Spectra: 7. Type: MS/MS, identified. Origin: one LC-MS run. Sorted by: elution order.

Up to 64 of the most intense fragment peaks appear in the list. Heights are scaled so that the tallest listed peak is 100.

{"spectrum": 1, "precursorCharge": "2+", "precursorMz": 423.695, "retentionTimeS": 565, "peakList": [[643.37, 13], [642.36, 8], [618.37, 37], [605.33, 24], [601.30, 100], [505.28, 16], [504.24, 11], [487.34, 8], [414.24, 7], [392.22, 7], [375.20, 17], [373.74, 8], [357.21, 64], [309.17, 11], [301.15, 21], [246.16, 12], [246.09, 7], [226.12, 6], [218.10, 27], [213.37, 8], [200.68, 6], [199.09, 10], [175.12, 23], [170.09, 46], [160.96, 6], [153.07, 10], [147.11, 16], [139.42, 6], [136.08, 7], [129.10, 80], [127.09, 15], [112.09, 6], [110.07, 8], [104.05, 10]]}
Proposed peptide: NMPEEAR
Conf.: confident, 99%
Close rivals: none
Modified residues: none
Share of listed intensity explained: 35%
Identified fragments: y5 601.30, a2 218.10, y1 175.12, y5++ 301.15, y3 375.20, y2 246.16, y4 504.24, Imm-M 104.05, b2 246.09, Imm-R-NH3 112.09

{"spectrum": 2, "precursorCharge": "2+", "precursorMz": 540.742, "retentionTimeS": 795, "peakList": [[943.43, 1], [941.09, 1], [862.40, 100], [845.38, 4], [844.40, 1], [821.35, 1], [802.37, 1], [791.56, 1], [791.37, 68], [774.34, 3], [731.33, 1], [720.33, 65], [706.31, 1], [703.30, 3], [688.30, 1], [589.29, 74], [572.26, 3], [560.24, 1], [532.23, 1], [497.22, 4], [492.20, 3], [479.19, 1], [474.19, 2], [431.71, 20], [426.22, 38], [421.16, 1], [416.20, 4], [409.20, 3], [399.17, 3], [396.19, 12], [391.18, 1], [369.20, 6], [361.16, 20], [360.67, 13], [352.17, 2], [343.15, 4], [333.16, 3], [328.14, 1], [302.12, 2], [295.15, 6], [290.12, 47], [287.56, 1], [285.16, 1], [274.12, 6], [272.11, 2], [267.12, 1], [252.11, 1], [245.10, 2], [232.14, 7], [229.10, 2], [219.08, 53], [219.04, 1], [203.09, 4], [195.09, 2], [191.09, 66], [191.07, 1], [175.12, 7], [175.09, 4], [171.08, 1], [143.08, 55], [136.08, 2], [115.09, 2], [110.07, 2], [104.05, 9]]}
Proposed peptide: SMAAMYGHGR
Conf.: confident, 99%
Close rivals: none
Modified residues: none
Share of listed intensity explained: 95%
Identified fragments: y8 862.40, y5 589.29, y7 791.37, a2 191.09, y6 720.33, internal AA 143.08, b2 219.08, b3 290.12, y4 426.22, b4 361.16, y8++ 431.71, y6++ 360.67, y7++ 396.19, Imm-M 104.05, y2 232.14, y1 175.12, y3 369.20, y5++ 295.15, internal MAA 274.12, internal MA 203.09, y9++ 497.22, internal MA-CO 175.09, y8-NH3 845.38, b4-H2O 343.15, y6-NH3 703.30, y5-NH3 572.26, a4 333.16, y7-NH3 774.34, b5 492.20, y4-NH3 409.20, b3-H2O 272.11, Imm-H 110.07, b5-H2O 474.19, Imm-Y 136.08, internal AA-CO 115.09, y3-NH3 352.17, internal GH 195.09, precursor-NH3++ 532.23

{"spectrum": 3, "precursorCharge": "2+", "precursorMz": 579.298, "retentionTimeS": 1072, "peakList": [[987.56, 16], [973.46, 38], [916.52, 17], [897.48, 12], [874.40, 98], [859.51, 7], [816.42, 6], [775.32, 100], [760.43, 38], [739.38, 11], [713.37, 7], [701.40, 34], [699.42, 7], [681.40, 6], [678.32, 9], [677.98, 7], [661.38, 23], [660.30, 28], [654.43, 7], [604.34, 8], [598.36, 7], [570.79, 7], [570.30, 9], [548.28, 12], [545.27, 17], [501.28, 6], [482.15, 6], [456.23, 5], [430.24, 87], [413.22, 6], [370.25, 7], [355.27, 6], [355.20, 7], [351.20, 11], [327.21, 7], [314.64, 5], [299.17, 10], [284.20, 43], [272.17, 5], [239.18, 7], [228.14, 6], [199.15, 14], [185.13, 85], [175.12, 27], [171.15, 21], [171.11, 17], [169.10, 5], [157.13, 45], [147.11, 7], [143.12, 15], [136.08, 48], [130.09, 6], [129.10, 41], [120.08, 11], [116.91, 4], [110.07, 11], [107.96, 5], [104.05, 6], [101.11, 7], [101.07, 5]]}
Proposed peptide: ALVVDDDPASR
Conf.: confident, 99%
Close rivals: none
Modified residues: none
Share of listed intensity explained: 54%
Identified fragments: y7 775.32, y8 874.40, y4 430.24, b2 185.13, a2 157.13, b3 284.20, y9 973.46, y6 660.30, y1 175.12, internal VV-CO 171.15, y5 545.27, internal VV 199.15, y4-NH3 413.22, internal PA 169.10
Probable co-eluting peptide: VAAGVVITNASR (2+, m/z 579.34): b2 171.11, b4 299.17, y5 548.28, y7 760.43, y9 916.52, y10 987.56

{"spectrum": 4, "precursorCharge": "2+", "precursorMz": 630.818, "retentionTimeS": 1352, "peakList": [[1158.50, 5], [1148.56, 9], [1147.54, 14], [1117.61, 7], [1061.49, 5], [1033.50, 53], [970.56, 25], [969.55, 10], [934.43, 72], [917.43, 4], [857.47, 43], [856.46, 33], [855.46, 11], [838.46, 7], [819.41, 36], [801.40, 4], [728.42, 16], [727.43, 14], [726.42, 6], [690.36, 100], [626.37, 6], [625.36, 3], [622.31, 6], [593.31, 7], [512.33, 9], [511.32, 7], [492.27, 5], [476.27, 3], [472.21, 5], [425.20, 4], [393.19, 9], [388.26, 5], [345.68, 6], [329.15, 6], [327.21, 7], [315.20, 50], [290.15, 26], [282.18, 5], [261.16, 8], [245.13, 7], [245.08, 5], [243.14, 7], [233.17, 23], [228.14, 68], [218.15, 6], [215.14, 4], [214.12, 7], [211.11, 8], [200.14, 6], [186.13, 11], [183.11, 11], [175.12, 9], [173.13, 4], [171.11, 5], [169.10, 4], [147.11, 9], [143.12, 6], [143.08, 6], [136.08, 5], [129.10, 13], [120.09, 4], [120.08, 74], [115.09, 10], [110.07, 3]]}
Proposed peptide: INVDEPTVSMR
Conf.: confident, 99%
Close rivals: none
Modified residues: none
Share of listed intensity explained: 45%
Identified fragments: y6 690.36, y8 934.43, b2 228.14, y9 1033.50, y7 819.41, y10 1147.54, internal NV-CO 186.13, y1 175.12, y3 393.19, b2-NH3 211.11, b3 327.21, internal NV 214.12, y5 593.31, y6++ 345.68, internal NVD 329.15, a2 200.14, precursor-NH3++ 622.31, internal DE 245.08, b4-NH3 425.20, y7-H2O 801.40
Probable co-eluting peptide: AAFIETNPVPAK (2+, m/z 629.35): b2 143.08, y1 147.11, y2 218.15, b3 290.15, y3 315.20, y5 511.32, y7 726.42, y8 855.46

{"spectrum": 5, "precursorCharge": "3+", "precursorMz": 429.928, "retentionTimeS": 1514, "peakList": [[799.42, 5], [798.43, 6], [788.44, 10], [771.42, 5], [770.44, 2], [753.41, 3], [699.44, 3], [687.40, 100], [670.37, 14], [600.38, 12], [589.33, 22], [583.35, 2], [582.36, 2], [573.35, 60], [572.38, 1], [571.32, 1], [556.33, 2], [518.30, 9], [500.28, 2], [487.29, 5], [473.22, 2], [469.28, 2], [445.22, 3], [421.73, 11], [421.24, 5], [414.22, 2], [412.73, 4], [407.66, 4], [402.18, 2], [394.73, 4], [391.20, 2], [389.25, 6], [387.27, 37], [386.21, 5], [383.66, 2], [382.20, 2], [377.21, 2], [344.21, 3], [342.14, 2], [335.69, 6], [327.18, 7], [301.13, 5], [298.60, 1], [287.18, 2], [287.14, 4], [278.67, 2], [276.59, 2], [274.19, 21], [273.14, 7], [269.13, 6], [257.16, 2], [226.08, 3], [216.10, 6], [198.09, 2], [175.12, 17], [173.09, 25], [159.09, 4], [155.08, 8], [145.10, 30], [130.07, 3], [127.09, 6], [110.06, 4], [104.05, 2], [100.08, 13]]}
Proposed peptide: KSTVALVAETLR
Conf.: confident, 99%
Close rivals: none
Modified residues: none
Share of listed intensity explained: 15%
Identified fragments: y5 589.33, y1 175.12, b6 600.38, y4 518.30, y3 389.25, b5 487.29, b7 699.44, b6-H2O 582.36, b6-NH3 583.35, y4-H2O 500.28, b5-H2O 469.28, y5-H2O 571.32, a6 572.38
Probable co-eluting peptide: ATNWLVR (2+, m/z 430.25): b2 173.09, y2 274.19, b3 287.14, y3 387.27, b4 473.22, y4 573.35, y5 687.40, y6 788.44

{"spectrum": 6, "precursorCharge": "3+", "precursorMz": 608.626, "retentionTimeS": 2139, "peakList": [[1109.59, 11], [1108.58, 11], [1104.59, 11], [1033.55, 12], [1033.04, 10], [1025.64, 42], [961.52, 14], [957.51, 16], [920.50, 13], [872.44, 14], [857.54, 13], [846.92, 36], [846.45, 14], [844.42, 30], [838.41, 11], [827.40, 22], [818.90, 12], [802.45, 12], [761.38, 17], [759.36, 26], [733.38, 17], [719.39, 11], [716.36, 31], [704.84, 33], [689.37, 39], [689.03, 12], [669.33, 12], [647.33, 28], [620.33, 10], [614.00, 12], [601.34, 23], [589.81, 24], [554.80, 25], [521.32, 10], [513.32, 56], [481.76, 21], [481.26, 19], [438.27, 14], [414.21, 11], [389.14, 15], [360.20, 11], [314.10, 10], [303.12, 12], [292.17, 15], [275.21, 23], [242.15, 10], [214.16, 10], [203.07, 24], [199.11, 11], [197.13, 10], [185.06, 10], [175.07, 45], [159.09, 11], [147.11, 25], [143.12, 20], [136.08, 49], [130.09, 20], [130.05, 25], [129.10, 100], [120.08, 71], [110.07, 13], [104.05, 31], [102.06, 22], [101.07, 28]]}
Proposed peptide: MGNLDDASAGFWDRLR
Conf.: probable, 90%
Close rivals: none
Modified residues: none
Share of listed intensity explained: 20%
Identified fragments: Imm-F 120.08, y15++ 846.92, y12++ 704.84, Imm-M 104.05, y11++ 647.33, y10++ 589.81, y13++ 761.38, b3 303.12, Imm-W 159.09, y15-NH3++ 838.41

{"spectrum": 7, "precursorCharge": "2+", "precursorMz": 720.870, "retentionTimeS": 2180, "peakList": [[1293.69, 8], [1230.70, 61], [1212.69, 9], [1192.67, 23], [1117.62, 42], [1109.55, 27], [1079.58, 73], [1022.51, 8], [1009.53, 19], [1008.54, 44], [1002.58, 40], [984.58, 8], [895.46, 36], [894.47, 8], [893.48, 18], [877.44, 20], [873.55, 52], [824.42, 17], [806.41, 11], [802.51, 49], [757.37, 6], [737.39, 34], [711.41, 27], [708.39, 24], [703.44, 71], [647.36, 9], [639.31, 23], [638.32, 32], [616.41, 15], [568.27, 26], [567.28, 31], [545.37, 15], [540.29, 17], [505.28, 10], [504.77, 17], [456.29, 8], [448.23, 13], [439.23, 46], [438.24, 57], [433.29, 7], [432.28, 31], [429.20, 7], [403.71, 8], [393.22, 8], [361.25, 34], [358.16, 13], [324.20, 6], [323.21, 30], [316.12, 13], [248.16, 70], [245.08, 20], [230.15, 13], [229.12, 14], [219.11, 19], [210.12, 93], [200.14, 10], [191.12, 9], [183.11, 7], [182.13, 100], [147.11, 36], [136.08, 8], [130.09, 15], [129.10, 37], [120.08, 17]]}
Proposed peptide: FAISEGQPFAAFR
Conf.: probable, 90%
Close rivals: none
Modified residues: none
Share of listed intensity explained: 10%
Identified fragments: y12-H2O++ 638.32, y10 1109.55, y6 708.39, b2 219.11, y8 893.48, Imm-F 120.08, a2 191.12, y9 1022.51, y12 1293.69, y3 393.22

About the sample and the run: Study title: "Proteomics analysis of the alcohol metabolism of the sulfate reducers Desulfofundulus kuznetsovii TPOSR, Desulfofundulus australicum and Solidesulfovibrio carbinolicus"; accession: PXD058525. Proteolysis: trypsin. Recorded with HCD fragmentation (instrument: Orbitrap Exploris 480).